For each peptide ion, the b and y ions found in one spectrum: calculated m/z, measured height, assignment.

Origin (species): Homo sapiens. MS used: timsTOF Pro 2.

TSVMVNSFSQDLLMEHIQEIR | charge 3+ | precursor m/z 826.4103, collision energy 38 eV
1396.725, 24 <y11> | 1168.614, 33 <y9> | 1145.072, 74 <y19²⁺> | 1095.538, 54 <y18²⁺> | 1095.514, 61 <b19²⁺> | 1055.530, 35 <y8> | 1030.993, 100 <b18²⁺> | 1030.017, 58 <y17²⁺> | 980.483, 67 <y16²⁺> | 923.462, 32 <y15²⁺> |
879.946, 71 <y14²⁺> | 795.447, 80 <y6> | 719.339, 83 <b7> | 658.388, 57 <y5> | 518.264, 38 <b5> | 419.196, 41 <b4> | 417.246, 65 <y3> | 288.155, 88 <b3>

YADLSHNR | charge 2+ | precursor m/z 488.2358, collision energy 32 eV
812.401, 97 <y7> | 741.364, 35 <y6> | 687.310, 12 <b6> | 626.337, 62 <y5> | 513.253, 100 <y4> | 235.108, 57 <b2>

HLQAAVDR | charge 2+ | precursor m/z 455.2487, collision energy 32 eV
772.431, 100 <y7> | 659.347, 32 <y6> | 531.289, 50 <y5> | 450.246, 76 <b4> | 379.209, 41 <b3> | 251.150, 45 <b2>

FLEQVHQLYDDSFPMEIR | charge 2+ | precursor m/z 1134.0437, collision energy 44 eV
1272.557, 39 <y10> | 1109.493, 100 <y9> | 994.466, 53 <y8> | 882.447, 66 <b7> | 645.339, 15 <y5> | 518.261, 48 <b4> | 390.202, 30 <b3>

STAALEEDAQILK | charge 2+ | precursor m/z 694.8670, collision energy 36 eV
1200.647, 41 <y11> | 1129.610, 22 <y10> | 1058.573, 92 <y9> | 945.489, 58 <y8> | 816.446, 80 <y7> | 687.404, 41 <y6> | 572.377, 100 <y5> | 331.161, 93 <b4>

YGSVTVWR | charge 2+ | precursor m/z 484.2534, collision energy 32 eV
804.436, 100 <y7> | 747.415, 52 <y6> | 660.383, 90 <y5> | 561.314, 64 <y4> | 460.267, 25 <y3> | 361.198, 71 <y2> | 308.124, 40 <b3> | 221.092, 52 <b2>

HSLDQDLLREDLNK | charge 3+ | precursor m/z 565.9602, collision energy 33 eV
1243.664, 21 <y10> | 887.495, 40 <y7> | 779.907, 55 <y13²⁺> | 736.391, 62 <y12²⁺> | 718.362, 42 <b12²⁺> | 696.295, 56 <b6> | 581.268, 100 <b5> | 500.793, 19 <y8²⁺> | 374.240, 48 <y3> | 338.182, 67 <b3>

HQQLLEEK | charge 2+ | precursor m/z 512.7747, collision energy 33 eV
887.483, 21 <y7> | 749.394, 50 <b6> | 631.366, 60 <y5> | 620.352, 7 <b5> | 518.282, 55 <y4> | 507.267, 39 <b4> | 394.183, 100 <b3> | 266.125, 50 <b2>

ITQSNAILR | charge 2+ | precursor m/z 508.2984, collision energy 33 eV
902.505, 46 <y8> | 841.478, 10 <b8> | 801.458, 71 <y7> | 728.394, 8 <b7> | 673.399, 100 <y6> | 615.310, 18 <b6> | 586.367, 58 <y5> | 472.324, 26 <y4> | 401.287, 30 <y3> | 288.203, 22 <y2>

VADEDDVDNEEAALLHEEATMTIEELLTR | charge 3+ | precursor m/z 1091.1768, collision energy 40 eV
1429.174, 82 <y25²⁺> | 1406.720, 26 <y12> | 1385.598, 62 <b25²⁺> | 1373.534, 36 <b13> | 1314.147, 43 <y23²⁺> | 1264.613, 34 <y22²⁺> | 1206.640, 100 <y10> | 1200.013, 75 <b22²⁺> | 1085.557, 56 <y19²⁺> | 949.998, 45 <y16²⁺> |
859.332, 39 <b8> | 760.420, 37 <y6> | 744.305, 54 <b7> | 645.236, 36 <b6> | 530.209, 30 <b5> | 389.251, 93 <y3>

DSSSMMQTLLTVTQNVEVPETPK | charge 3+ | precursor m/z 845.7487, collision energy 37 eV
1441.753, 62 <y13> | 1294.602, 20 <b12> | 1195.533, 52 <b11> | 1123.574, 40 <y20²⁺> | 1012.531, 11 <y9> | 981.402, 54 <b9> | 799.420, 51 <y7> | 767.270, 84 <b7> | 670.377, 28 <y6> | 639.211, 96 <b6> |
571.309, 58 <y5> | 570.798, 58 <y10²⁺> | 345.213, 55 <y3> | 244.166, 100 <y2>

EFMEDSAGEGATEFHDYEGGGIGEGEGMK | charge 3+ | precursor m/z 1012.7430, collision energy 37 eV
1380.555, 46 <y27²⁺> | 1354.510, 23 <b13> | 1315.035, 31 <y26²⁺> | 1250.514, 36 <y25²⁺> | 1193.974, 65 <b23²⁺> | 1193.000, 46 <y24²⁺> | 1149.484, 39 <y23²⁺> | 1120.494, 16 <y12> | 1113.966, 28 <y22²⁺> | 1080.410, 75 <b20²⁺> |
1020.934, 42 <y20²⁺> | 996.362, 23 <b9> | 992.423, 25 <y19²⁺> | 956.905, 42 <y18²⁺> | 906.381, 47 <y17²⁺> | 810.297, 49 <b7> | 739.260, 17 <b6> | 707.303, 33 <y7> | 652.228, 7 <b5> | 537.201, 33 <b4> |
408.159, 24 <b3> | 277.118, 100 <b2>